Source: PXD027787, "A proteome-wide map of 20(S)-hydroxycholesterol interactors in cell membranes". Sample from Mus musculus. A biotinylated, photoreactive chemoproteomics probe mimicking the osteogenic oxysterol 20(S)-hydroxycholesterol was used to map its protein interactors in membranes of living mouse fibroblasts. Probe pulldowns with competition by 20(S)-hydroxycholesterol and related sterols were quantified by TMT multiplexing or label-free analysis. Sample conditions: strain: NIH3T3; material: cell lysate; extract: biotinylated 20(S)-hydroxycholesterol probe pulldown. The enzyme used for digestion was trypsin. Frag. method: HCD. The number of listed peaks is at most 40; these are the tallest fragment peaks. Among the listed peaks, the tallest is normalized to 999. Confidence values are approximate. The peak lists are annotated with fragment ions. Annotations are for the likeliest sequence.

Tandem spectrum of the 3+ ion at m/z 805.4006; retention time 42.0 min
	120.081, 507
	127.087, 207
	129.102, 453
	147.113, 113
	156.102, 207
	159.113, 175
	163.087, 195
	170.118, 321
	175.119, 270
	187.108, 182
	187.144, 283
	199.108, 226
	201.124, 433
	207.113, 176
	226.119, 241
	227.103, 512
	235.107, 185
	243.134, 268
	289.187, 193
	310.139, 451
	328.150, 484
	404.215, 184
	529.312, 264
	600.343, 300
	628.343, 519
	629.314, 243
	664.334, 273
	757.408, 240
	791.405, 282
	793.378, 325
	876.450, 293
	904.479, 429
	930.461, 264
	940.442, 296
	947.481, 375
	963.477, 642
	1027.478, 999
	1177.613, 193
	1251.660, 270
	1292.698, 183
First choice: no reliable match